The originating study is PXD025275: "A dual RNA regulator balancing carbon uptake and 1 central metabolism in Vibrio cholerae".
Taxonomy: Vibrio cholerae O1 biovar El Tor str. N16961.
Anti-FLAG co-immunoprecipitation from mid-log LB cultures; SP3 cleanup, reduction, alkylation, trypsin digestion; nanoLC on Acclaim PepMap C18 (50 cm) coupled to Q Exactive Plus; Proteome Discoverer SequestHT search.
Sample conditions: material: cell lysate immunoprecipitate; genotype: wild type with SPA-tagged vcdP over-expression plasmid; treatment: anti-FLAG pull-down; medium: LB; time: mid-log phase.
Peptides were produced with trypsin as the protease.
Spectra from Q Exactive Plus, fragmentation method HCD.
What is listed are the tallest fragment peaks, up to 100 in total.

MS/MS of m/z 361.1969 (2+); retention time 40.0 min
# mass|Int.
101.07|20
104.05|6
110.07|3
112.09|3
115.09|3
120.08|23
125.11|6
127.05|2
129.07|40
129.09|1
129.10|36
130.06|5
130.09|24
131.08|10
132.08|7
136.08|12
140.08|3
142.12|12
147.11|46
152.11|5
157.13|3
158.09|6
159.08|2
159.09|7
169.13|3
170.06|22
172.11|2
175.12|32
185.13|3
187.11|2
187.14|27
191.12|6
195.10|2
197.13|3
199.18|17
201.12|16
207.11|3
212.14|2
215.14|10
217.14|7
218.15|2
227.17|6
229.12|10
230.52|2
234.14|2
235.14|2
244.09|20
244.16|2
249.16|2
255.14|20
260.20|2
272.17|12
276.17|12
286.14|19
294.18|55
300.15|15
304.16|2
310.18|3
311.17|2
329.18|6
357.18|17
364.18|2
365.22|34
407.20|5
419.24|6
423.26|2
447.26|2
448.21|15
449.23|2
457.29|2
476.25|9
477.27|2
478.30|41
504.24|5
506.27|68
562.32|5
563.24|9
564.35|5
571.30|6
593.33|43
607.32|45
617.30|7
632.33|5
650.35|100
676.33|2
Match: AGDLAFK
How sure: 0.99
Formula: C33H52N8O10
Calculated mass: 720.3806 Da
Precursor mass error: -1.9 ppm
Explained intensity: 55%
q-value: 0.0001
Protein's organism: Vibrio cholerae
Observed mass: 720.379 Da
Ions assigned:
mz,ion
101.07,a2
120.08,immonium F
129.07,b2
129.10,y1-H2O
130.09,y1-NH3
147.11,y1
157.13,int LA-CO
185.13,int LA
201.12,int DL-CO
229.12,int DL
244.09,b3
276.17,y2-H2O
286.14,int GDL
294.18,y2
300.15,int DLA
329.18,a4
357.18,b4
365.22,y3
478.30,y4
593.33,y5
632.33,y6-H2O
650.35,y6